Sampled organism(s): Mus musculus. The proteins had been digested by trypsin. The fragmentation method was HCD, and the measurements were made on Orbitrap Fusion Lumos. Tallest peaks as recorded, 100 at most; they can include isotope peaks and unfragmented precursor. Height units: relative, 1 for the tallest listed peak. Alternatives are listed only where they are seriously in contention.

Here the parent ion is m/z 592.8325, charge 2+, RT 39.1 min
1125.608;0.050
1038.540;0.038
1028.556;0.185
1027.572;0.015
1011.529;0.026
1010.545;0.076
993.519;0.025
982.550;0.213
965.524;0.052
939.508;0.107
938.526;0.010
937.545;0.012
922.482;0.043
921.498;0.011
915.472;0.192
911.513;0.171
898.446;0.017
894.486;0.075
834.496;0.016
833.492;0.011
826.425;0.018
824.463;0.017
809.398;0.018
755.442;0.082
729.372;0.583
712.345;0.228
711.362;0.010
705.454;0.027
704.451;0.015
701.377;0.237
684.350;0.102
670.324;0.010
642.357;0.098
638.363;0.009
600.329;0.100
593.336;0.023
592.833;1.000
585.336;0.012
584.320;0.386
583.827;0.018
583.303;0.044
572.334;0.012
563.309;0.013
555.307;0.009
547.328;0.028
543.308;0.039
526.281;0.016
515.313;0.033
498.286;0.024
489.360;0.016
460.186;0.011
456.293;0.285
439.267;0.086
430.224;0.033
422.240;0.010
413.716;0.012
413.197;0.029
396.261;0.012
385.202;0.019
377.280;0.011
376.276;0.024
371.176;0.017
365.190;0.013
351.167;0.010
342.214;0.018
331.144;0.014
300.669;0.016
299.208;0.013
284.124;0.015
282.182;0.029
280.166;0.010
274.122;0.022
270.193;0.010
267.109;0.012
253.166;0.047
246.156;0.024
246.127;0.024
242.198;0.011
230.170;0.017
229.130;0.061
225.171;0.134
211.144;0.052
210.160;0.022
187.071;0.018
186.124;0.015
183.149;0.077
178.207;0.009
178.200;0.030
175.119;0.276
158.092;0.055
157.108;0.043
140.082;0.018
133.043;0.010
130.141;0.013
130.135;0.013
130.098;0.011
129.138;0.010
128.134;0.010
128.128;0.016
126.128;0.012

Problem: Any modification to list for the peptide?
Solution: Modified: yes (carbamidomethylation on C3).

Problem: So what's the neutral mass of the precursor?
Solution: 1183.650 Da, obtained as 2 × (m/z − 1.00728).

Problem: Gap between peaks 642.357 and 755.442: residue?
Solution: The residue mass of leucine or isoleucine (L/I) is 113.084, which matches the gap of 113.085.

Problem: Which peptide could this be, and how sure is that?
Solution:
  RLC[Carbamidomethyl]LGEPLAR: almost certain, 99%

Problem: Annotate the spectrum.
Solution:
126.128	tag reporter
128.128	tag reporter
128.134	tag reporter
129.138	tag reporter
130.135	tag reporter
130.141	tag reporter
133.043	C(cam) immonium
157.108	y1-H2O
158.092	y1-NH3
175.119	y1
183.149	int. PL-CO
187.071	int. GE
211.144	int. PL
229.130	y2-NH3
242.198	a2
246.127	int. LC[Carbamidomethyl]-CO
246.156	y2
253.166	b2-NH3
270.193	b2
274.122	int. LC[Carbamidomethyl]
282.182	int. PLA
284.124	int. GEP
300.669	b5^2
331.144	int. C[Carbamidomethyl]LG
342.214	y3-NH3
365.190	b6^2
413.197	b3-NH3
413.716	b7^2
430.224	b3
439.267	y4-NH3
456.293	y4
460.186	int. C[Carbamidomethyl]LGE
515.313	a4
526.281	b4-NH3
543.308	b4
572.334	a5
583.303	b5-NH3
583.827	parent-H2O^2
584.320	parent-NH3^2
585.336	y5
592.833	parent^2
593.336	parent^2 isotope
600.329	b5
642.357	y6
701.377	a6
711.362	b6-H2O
712.345	b6-NH3
729.372	b6
755.442	y7
809.398	b7-NH3
826.425	b7
898.446	y8-NH3
911.513	a8
915.472	y8
921.498	b8-H2O
922.482	b8-NH3
939.508	b8
982.550	a9
993.519	b9-NH3
1010.545	b9
1011.529	y9-NH3
1028.556	y9

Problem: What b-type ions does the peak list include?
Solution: b2, b3, b4, b5, b6, b7, b8 and b9.

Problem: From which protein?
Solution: Cytochrome P450 2F2 (Cyp2f2, P33267), residues 434 to 443.

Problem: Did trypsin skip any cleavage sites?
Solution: Yes, 1: after R1.